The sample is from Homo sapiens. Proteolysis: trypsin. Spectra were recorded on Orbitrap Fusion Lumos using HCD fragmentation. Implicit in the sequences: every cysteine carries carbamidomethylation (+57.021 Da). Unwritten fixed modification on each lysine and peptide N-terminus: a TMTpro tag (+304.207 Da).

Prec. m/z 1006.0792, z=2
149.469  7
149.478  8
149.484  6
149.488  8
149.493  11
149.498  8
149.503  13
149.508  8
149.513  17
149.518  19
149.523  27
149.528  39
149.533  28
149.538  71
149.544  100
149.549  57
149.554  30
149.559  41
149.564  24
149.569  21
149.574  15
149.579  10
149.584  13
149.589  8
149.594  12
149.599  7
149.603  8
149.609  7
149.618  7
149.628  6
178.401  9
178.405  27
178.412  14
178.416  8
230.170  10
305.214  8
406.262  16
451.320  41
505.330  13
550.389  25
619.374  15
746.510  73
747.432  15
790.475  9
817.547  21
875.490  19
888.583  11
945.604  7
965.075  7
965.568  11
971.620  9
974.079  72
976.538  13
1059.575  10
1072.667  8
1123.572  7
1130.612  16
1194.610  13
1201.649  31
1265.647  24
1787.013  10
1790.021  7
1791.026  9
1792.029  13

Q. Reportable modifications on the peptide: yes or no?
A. Yes, it carries oxidation on M7.

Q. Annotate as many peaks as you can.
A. 451.32 [y1+], 550.39 [y2+], 746.51 [y4+], 817.55 [y5+], 888.58 [y6+], 406.26 [b1+], 505.33 [b2+], 619.37 [b3+], 747.43 [b4+], 875.49 [b5+], 976.54 [b6+], 1123.57 [b7+], 1194.61 [b8+], 1265.65 [b9+], 971.62 [y7-CH4SO+], 1072.67 [y8-CH4SO+], 1059.58 [b7-CH4SO+], 1130.61 [b8-CH4SO+], 1201.65 [b9-CH4SO+], 974.08 [prec-CH4SO++], 305.21 [tag ion]

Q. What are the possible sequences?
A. TVNQQTM(ox)AAPVVK
Estimated confidence: 99%
Alternative assignments: none

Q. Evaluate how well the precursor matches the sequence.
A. Calculation gives m/z 1006.0787, hence an error of +0.5 ppm.